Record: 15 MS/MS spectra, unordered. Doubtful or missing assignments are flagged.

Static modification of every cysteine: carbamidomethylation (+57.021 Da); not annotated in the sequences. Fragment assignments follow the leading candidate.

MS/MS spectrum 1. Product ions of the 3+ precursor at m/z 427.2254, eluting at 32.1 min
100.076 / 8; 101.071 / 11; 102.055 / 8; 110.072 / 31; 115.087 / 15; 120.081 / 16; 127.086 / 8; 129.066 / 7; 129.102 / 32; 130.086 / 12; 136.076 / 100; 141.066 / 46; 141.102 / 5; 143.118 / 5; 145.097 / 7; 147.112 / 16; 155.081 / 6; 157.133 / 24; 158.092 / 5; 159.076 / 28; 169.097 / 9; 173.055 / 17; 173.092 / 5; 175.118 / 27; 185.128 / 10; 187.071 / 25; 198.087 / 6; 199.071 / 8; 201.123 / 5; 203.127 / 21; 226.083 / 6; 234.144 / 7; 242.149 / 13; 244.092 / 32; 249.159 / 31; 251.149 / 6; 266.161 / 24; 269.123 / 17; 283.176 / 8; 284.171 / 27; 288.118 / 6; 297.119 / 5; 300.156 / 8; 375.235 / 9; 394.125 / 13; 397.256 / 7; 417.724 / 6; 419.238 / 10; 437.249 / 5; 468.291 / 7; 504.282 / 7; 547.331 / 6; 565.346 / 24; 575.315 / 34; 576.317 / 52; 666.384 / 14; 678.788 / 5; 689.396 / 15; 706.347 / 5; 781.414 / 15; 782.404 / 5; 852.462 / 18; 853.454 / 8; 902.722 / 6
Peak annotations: {"147.112": "y1", "284.171": "y2", "397.256": "y3", "468.291": "y4", "565.346": "y5", "283.176": "y5^2+", "666.384": "y6", "781.414": "y7", "852.462": "y8", "187.071": "b2", "244.092": "b3", "129.102": "y1-H2O", "130.086": "y1-NH3", "266.161": "y2-H2O", "417.724": "y8-H2O^2+", "226.083": "b3-H2O", "297.119": "b4-H2O", "159.076": "a2", "242.149": "int(GAL)", "288.118": "int(ADT)", "300.156": "int(LAD)", "419.238": "int(PALH)", "110.072": "imm. H"}
Best candidate: ADGALADTPALHK [almost certain]
Precursor mass error: -1.9 ppm | Precursor neutral mass: 1278.654 Da

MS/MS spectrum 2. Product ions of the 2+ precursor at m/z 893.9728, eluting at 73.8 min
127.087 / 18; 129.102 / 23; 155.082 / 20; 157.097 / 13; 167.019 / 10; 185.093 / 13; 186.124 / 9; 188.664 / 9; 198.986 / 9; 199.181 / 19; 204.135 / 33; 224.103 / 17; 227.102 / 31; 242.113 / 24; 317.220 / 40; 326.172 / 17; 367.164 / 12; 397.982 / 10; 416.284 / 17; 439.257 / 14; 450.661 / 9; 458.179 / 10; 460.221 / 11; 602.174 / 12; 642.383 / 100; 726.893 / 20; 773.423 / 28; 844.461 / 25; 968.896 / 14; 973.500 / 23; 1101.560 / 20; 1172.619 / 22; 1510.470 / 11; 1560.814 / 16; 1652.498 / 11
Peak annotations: {"204.135": "y2", "317.220": "y3", "416.284": "y4", "642.383": "y6", "773.423": "y7", "844.461": "y8", "973.500": "y9", "1101.560": "y10", "129.102": "y1-H2O", "186.124": "y2-H2O", "199.181": "a2", "127.087": "int(GP-CO)", "155.082": "int(GP)", "157.097": "int(PS-CO)", "185.093": "int(PS)", "224.103": "int(GPS-H2O)", "227.102": "int(PE)", "242.113": "int(GPS)", "326.172": "int(PEV)", "439.257": "int(PEVI)"}
Best candidate: ILGPSFAQEAMPEVIGK [almost certain]
Precursor mass error: -1.4 ppm | Precursor neutral mass: 1785.931 Da

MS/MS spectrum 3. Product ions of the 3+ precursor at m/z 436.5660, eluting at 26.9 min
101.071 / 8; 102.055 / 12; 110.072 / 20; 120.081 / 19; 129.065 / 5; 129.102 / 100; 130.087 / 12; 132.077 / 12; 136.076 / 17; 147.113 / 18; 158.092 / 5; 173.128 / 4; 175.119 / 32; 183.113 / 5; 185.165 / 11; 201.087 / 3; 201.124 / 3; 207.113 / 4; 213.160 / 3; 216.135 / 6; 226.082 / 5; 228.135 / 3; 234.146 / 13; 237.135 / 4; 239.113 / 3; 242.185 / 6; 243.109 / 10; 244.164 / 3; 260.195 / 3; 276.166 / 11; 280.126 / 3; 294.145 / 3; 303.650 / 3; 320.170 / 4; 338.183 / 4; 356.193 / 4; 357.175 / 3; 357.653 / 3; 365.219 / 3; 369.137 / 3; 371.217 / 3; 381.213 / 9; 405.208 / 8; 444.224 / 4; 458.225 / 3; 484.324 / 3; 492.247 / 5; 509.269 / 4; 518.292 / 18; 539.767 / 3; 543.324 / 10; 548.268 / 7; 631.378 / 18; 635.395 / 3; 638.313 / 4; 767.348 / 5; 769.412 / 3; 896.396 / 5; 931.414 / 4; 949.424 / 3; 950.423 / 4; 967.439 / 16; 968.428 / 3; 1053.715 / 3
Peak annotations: {"147.113": "y1", "234.146": "y2", "381.213": "y3", "509.269": "y4", "638.313": "y5", "767.348": "y6", "896.396": "y7", "967.439": "y8", "548.268": "y9^2+", "213.160": "b2", "129.102": "y1-H2O", "130.087": "y1-NH3", "216.135": "y2-H2O", "492.247": "y4-NH3", "949.424": "y8-H2O", "950.423": "y8-NH3", "185.165": "a2", "458.225": "int(KAEE)", "101.071": "imm. Q", "102.055": "imm. E", "120.081": "imm. F"}
Best candidate: VLKAEEEQFSK [almost certain]
Precursor mass error: -0.5 ppm | Precursor neutral mass: 1306.676 Da

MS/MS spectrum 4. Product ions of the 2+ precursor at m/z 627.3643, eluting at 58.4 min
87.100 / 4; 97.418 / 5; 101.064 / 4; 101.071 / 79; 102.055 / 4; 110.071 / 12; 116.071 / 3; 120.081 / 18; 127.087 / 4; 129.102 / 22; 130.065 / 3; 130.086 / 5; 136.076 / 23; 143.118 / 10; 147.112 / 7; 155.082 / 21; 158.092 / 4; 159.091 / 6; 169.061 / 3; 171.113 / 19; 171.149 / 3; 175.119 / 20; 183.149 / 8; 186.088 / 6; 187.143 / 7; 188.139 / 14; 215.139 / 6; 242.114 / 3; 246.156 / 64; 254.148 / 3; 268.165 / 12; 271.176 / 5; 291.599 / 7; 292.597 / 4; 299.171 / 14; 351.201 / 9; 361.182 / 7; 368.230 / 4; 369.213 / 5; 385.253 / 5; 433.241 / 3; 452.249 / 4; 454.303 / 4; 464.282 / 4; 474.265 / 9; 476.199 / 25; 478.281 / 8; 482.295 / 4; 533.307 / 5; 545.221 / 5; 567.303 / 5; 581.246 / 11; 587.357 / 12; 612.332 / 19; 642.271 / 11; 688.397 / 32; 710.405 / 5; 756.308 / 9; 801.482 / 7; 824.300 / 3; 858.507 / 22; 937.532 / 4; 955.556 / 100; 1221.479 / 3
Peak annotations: {"175.119": "y1", "246.156": "y2", "361.182": "y3", "474.265": "y4", "688.397": "y6", "801.482": "y7", "858.507": "y8", "955.556": "y9", "478.281": "y9^2+", "171.113": "b2", "299.171": "b3", "158.092": "y1-NH3", "533.307": "y10-H2O^2+", "143.118": "a2", "271.176": "a3", "127.087": "int(PG-CO)", "155.082": "int(PG)", "186.088": "int(GQ)", "187.143": "int(LT-CO)", "215.139": "int(LT)", "268.165": "int(PGL)", "369.213": "int(PGLT)", "482.295": "int(PGLTL)", "101.071": "imm. Q"}
Best candidate: LGQPGLTLIDAR [almost certain]
Precursor mass error: +0.1 ppm | Precursor neutral mass: 1252.714 Da

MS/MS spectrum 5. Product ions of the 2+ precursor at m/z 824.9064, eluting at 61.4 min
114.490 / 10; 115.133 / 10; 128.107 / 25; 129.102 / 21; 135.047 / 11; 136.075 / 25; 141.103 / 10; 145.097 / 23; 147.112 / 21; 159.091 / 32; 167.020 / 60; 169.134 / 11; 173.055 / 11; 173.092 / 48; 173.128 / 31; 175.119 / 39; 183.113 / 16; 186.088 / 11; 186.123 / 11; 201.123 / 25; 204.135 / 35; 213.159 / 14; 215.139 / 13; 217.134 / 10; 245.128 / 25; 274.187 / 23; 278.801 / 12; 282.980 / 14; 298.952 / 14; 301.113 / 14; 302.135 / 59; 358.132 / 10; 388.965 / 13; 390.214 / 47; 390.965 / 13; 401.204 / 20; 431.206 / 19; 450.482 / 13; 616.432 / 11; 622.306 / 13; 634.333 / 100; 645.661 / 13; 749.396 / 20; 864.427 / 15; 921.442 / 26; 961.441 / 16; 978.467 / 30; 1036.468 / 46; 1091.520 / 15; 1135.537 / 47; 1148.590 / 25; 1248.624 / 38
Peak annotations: {"175.119": "y1", "274.187": "y2", "749.396": "y6", "864.427": "y7", "921.442": "y8", "1036.468": "y9", "1135.537": "y10", "1248.624": "y11", "173.092": "b2", "302.135": "b3", "401.204": "b4", "145.097": "a2", "301.113": "int(GDQ)"}
Best candidate: TAEVLVDGDQAFEVR [highly likely]
Precursor mass error: -7.4 ppm | Precursor neutral mass: 1647.798 Da

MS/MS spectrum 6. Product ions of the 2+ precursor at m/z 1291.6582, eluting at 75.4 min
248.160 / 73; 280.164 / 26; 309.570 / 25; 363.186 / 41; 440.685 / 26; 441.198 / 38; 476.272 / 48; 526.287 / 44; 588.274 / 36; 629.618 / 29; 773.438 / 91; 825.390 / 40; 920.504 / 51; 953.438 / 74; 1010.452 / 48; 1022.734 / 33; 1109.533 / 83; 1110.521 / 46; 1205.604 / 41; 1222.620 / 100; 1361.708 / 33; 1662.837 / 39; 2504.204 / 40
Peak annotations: {"248.160": "y2", "363.186": "y3", "476.272": "y4", "773.438": "y7", "920.504": "y8", "825.390": "b8", "953.438": "b9", "1010.452": "b10", "1109.533": "b11", "1222.620": "b12", "1662.837": "b16", "1205.604": "b12-NH3", "441.198": "int(PDID)", "526.287": "int(PSIID)"}
Best candidate: VSGQSTQHQGVLPDIDFPSIIDTK [highly likely]
Precursor mass error: -0.2 ppm | Precursor neutral mass: 2581.302 Da

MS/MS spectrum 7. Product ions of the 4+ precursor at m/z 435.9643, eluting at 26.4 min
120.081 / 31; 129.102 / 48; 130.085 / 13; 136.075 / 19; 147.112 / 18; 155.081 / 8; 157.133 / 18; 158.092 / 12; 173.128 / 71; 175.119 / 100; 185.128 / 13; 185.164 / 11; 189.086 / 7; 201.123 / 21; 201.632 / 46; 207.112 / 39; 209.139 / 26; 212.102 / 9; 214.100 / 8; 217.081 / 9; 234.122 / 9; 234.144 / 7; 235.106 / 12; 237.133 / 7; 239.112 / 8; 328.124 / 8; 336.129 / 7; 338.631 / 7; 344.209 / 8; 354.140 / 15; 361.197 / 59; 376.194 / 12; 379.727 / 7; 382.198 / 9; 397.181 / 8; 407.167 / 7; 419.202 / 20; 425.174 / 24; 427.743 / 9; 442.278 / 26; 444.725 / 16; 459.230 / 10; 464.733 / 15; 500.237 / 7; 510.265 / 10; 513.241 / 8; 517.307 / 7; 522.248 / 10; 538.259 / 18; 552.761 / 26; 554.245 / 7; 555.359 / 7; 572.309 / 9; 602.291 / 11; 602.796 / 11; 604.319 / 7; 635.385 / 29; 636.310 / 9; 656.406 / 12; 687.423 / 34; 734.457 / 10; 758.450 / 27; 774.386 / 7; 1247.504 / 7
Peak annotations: {"175.119": "y1", "201.632": "y3^2+", "604.319": "y5", "376.194": "y6^2+", "444.725": "y7^2+", "552.761": "y9^2+", "602.291": "y10^2+", "239.112": "b2", "354.140": "b3", "425.174": "b4", "538.259": "b5", "158.092": "y1-NH3", "500.237": "y8-H2O^2+", "336.129": "b3-H2O", "407.167": "b4-H2O", "397.181": "a4", "510.265": "a5", "120.081": "imm. F", "602.796": "y10^2+ 13C"}
Best candidate: HTDAIVSEHFSDARR [almost certain]
Precursor mass error: -3.4 ppm | Precursor neutral mass: 1739.828 Da

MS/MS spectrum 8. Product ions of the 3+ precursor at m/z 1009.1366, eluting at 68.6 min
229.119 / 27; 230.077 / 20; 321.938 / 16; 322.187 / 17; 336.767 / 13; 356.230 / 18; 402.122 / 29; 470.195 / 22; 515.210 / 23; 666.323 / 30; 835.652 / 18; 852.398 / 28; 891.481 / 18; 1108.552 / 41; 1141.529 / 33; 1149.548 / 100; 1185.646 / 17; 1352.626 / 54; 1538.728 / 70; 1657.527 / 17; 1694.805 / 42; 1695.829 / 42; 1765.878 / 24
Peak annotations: {"322.187": "y2", "666.323": "y5", "852.398": "y6", "1108.552": "y8", "1352.626": "y10", "1538.728": "y12", "1694.805": "y14", "1765.878": "y15", "1149.548": "y20^2+", "230.077": "b2", "402.122": "b4", "515.210": "b5", "229.119": "int(VE)"}
Best candidate: NDDGLNVPASYNAGVSVEDKQWSQEFR [highly likely]
Precursor mass error: +1.0 ppm | Precursor neutral mass: 3024.388 Da

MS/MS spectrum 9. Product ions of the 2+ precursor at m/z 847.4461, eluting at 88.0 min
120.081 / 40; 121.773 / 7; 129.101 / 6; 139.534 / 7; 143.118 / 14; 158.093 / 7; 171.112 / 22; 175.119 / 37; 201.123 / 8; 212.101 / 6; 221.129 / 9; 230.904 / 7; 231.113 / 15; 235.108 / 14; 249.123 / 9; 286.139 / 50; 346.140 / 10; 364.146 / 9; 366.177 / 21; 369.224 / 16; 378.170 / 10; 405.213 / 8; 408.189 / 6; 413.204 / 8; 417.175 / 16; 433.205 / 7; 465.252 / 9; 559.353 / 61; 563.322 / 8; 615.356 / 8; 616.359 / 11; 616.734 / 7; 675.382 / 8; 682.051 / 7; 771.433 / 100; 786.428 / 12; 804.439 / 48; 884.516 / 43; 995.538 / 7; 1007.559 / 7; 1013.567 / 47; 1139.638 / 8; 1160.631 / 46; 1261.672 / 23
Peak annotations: {"175.119": "y1", "559.353": "y5", "771.433": "y7", "884.516": "y8", "1013.567": "y9", "1160.631": "y10", "1261.672": "y11", "171.112": "b2", "286.139": "b3", "433.205": "b4", "158.093": "y1-NH3", "995.538": "y9-H2O", "143.118": "a2", "405.213": "a4", "201.123": "int(SL)", "221.129": "int(FT-CO)", "231.113": "int(FT-H2O)", "249.123": "int(FT)", "413.204": "int(LPDS)", "120.081": "imm. F"}
Best candidate: VADFTFELPDSLIAR [almost certain]
Precursor mass error: +3.2 ppm | Precursor neutral mass: 1692.878 Da

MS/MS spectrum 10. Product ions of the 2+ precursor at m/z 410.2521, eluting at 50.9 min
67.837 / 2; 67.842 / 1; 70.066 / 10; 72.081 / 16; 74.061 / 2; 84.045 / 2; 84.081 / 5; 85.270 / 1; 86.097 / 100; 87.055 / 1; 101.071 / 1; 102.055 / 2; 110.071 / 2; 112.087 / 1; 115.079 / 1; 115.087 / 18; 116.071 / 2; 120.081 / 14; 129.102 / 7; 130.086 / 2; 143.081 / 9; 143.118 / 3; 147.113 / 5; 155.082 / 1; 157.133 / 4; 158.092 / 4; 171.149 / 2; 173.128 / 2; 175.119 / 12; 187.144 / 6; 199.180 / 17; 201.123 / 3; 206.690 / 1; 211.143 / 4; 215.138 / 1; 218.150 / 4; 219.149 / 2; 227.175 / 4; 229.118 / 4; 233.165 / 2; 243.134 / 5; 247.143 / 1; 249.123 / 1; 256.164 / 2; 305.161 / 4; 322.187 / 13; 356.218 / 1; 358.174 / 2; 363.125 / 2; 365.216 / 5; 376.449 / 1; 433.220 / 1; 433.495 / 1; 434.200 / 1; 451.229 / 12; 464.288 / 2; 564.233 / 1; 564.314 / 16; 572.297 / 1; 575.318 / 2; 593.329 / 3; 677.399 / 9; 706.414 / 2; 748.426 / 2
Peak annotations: {"147.113": "y1", "218.150": "y2", "365.216": "y3", "464.288": "y4", "593.329": "y5", "706.414": "y6", "227.175": "b2", "356.218": "b3", "129.102": "y1-H2O", "130.086": "y1-NH3", "201.123": "y2-NH3", "575.318": "y5-H2O", "199.180": "a2", "215.138": "int(LE-CO)", "219.149": "int(VF-CO)", "229.118": "int(EV)", "243.134": "int(LE)", "247.143": "int(VF)", "72.081": "imm. V", "84.045": "imm. E-H2O", "84.081": "imm. K-NH3", "86.097": "imm. L/I", "102.055": "imm. E", "120.081": "imm. F"}
Best candidate: LLEVFAK [almost certain]
Precursor mass error: -0.7 ppm | Precursor neutral mass: 818.490 Da

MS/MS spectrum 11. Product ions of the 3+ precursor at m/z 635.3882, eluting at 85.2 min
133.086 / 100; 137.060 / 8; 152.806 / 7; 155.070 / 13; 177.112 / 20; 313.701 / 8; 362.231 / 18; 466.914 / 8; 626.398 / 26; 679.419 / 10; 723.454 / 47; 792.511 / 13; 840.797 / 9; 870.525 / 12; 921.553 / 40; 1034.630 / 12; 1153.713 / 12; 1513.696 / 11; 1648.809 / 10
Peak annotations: {"626.398": "y6", "313.701": "y6^2+", "723.454": "y7", "362.231": "y7^2+", "870.525": "y8", "679.419": "b6", "792.511": "b7", "921.553": "b8", "1034.630": "b9"}
Best candidate: ALRQPLLEIFPPALLGR [highly likely]
Precursor mass error: +1.1 ppm | Precursor neutral mass: 1903.143 Da

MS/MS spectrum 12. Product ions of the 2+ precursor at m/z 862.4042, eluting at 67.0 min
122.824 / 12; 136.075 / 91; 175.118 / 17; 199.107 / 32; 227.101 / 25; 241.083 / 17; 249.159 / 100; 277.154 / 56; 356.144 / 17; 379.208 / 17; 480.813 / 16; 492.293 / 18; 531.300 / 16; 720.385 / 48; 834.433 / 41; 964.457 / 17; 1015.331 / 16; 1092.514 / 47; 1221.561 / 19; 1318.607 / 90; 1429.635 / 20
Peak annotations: {"175.118": "y1", "379.208": "y3", "492.293": "y4", "720.385": "y6", "834.433": "y7", "1092.514": "y9", "1221.561": "y10", "1318.607": "y11", "277.154": "b2", "1429.635": "y12-H2O", "249.159": "a2", "199.107": "int(EP-CO)", "227.101": "int(EP)", "356.144": "int(EPE)", "136.075": "imm. Y"}
Best candidate: LYEPEEENPMLGFR [almost certain]
Precursor mass error: +0.9 ppm | Precursor neutral mass: 1722.794 Da

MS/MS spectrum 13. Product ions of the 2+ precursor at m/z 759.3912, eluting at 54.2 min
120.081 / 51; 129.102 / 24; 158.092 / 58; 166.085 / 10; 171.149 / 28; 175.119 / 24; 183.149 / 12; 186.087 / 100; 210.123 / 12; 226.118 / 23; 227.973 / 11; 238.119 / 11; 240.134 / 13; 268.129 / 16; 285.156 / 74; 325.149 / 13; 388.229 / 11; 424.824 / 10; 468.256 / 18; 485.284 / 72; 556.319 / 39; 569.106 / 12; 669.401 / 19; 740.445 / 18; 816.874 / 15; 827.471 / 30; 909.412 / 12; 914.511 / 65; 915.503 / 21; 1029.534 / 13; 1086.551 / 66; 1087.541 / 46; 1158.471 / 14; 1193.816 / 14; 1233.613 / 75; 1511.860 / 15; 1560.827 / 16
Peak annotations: {"175.119": "y1", "388.229": "y4", "485.284": "y5", "556.319": "y6", "669.401": "y7", "740.445": "y8", "827.471": "y9", "914.511": "y10", "1029.534": "y11", "1086.551": "y12", "1233.613": "y13", "186.087": "b2", "285.156": "b3", "468.256": "y5-NH3", "268.129": "b3-NH3", "158.092": "a2", "226.118": "int(APG)", "120.081": "imm. F"}
Best candidate: NAVFGDSSALAPGGVR [almost certain]
Precursor mass error: +2.9 ppm | Precursor neutral mass: 1516.768 Da

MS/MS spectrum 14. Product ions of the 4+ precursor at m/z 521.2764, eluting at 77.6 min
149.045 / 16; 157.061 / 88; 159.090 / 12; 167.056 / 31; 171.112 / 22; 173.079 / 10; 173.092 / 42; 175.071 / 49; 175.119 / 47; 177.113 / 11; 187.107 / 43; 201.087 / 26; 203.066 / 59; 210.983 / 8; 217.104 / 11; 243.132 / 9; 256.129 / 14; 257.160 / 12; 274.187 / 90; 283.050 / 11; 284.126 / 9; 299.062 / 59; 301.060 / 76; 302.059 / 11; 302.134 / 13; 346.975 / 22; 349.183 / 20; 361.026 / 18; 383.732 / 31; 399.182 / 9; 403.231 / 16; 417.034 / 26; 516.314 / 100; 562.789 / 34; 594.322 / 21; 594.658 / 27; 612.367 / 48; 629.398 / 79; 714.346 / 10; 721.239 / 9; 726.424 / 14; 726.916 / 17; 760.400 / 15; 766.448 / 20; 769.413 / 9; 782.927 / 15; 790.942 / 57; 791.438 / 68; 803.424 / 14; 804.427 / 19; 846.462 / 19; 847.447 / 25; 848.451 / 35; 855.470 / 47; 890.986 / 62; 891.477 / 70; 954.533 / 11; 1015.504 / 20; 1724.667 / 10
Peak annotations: {"175.119": "y1", "274.187": "y2", "403.231": "y3", "516.314": "y4", "629.398": "y5", "766.448": "y6", "383.732": "y6^2+", "954.533": "y8", "612.367": "y10^2+", "726.424": "y12^2+", "790.942": "y13^2+", "855.470": "y14^2+", "890.986": "y15^2+", "594.322": "y15^3+", "203.066": "b2", "302.134": "b3", "257.160": "y2-NH3", "846.462": "y14-H2O^2+", "284.126": "b3-H2O", "175.071": "a2", "171.112": "int(VA)", "173.092": "int(AE-CO)", "201.087": "int(AE)", "243.132": "int(EL)", "594.658": "y15^3+ 13C", "791.438": "y13^2+ 13C"}
Best candidate: SDVAEELDRLSTHILEVR [more likely than not]; SDVAEELDRLSTHIIEVR [less likely]
Precursor neutral mass: 2081.076 Da

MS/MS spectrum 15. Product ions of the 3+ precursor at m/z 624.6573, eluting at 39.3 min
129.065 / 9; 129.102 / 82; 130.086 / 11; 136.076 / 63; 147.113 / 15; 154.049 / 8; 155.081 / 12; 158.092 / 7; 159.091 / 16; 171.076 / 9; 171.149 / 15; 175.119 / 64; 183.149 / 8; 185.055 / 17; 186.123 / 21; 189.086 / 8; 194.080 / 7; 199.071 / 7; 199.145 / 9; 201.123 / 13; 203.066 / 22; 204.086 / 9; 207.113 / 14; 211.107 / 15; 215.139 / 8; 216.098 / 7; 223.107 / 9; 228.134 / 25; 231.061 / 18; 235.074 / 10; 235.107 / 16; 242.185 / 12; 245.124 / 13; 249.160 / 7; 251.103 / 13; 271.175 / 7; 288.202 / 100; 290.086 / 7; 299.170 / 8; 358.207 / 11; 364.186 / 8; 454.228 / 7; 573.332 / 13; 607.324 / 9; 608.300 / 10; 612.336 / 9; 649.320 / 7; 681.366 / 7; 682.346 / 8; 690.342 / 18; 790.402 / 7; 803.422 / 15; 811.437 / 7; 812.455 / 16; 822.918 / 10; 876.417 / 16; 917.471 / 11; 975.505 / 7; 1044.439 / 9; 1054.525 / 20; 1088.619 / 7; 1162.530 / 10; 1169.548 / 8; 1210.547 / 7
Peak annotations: {"175.119": "y1", "288.202": "y2", "573.332": "y5", "803.422": "y7", "917.471": "y8", "1054.525": "y9", "1169.548": "y10", "649.320": "y11^2+", "822.918": "y14^2+", "228.134": "b2", "299.170": "b3", "158.092": "y1-NH3", "211.107": "b2-NH3", "271.175": "a3", "136.076": "imm. Y"}
Best candidate: VQAYLKDHNTEGLDIR [almost certain]
Precursor mass error: -2.0 ppm | Precursor neutral mass: 1870.950 Da

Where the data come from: enzyme=trypsin. For these measurements the instrument was Q Exactive and fragmentation was done by HCD.